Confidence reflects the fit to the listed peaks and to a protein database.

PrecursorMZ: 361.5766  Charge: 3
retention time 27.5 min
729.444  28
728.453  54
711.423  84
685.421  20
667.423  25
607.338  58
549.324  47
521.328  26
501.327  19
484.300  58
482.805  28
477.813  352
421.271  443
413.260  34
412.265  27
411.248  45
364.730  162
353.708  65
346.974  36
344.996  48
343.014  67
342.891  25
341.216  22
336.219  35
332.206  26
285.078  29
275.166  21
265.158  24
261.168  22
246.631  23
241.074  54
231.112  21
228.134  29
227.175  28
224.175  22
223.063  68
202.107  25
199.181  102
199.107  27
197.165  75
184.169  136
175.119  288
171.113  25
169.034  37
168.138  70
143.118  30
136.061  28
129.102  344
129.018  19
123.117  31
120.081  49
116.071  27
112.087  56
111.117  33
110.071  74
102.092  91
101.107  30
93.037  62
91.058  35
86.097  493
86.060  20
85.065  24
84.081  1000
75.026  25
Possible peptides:
- KLLGGLAVRR	99%
PTMs: none; Calculated monoisotopic mass: 1081.7084 Da; Mass error: -0.4 ppm; From protein: Small ribosomal subunit protein uS3 (RPS3, P23396); Position in protein: 108-117; Organism: Homo sapiens
Matched peaks: 84.081 is immonium K-17; 86.097 is immonium L/I; 101.107 is a1; 112.087 is immonium R-17; 175.119 is y1; 224.175 is b2-18; 228.134 is int LGG; 336.219 is y6^2+; 341.216 is int LLGG; 364.730 is y7^2+; 413.260 is y3-17; 421.271 is y8^2+; 477.813 is y9^2+; 484.300 is y4-17; 501.327 is y4; 711.423 is y7-17; 728.453 is y7

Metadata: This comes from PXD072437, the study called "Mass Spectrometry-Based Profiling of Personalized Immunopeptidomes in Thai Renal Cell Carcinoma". Organism: Homo sapiens. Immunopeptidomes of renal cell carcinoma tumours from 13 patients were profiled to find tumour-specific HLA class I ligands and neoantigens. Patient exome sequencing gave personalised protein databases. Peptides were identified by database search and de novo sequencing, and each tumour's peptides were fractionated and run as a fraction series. Experimental condition: material: kidney tumour tissue; clinical group: renal cell carcinoma; extract: HLA class I immunopeptides (W6/32 immunoprecipitation); fraction: 2. Proteolytic digestion was not part of the sample preparation. Measured on Q Exactive HF.